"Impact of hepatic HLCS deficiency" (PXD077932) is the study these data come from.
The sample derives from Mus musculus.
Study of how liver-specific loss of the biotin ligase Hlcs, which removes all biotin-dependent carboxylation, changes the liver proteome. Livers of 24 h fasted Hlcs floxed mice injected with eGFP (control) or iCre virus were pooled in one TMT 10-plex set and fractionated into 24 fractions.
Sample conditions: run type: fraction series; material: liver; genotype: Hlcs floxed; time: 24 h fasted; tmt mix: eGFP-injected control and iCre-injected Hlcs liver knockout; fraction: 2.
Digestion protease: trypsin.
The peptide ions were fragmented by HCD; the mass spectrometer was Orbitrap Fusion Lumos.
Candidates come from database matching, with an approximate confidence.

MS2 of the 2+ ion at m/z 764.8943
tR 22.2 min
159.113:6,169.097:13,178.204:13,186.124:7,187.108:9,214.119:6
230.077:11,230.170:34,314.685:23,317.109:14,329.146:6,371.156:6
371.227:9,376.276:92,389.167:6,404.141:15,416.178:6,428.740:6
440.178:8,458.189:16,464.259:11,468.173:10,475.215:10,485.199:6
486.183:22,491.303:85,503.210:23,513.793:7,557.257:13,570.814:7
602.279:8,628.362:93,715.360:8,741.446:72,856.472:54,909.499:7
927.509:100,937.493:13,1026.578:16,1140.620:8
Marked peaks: y1+ 376.276; y2+ 491.303; y3+ 628.362; y4+ 741.446; y5+ 856.472; y6+ 927.509; y6++ 464.259; y7+ 1026.578; y7++ 513.793; y8+ 1140.620; y8++ 570.814; y11++ 715.360; b2+ 187.108; b4+ 389.167; b5+ 503.210; b6+ 602.279; y6-H2O+ 909.499; b2-H2O+ 169.097; b4-H2O+ 371.156; b5-H2O+ 485.199; b5-NH3+ 486.183; a2+ 159.113; a5+ 475.215; internal NV-CO 186.124; internal NV 214.119; internal DN 230.077; internal SDN 317.109; internal DNV 329.146; internal SSDN 404.141; internal SDNV 416.178; cleaved tag 230.170
Top candidate: VSSDNVADLHDK[TMT6plex], 99%
Modifications: a TMT 6/10/11-plex tag on K12
Monoisotopic mass: 1527.7732 Da
Precursor mass error: +0.6 ppm
Explained intensity: 88%
Cleavages seen: 10 of 11
Protein's organism: Mus musculus
Neutral mass: 1527.774 Da
Stretches of unproven order: S3-D4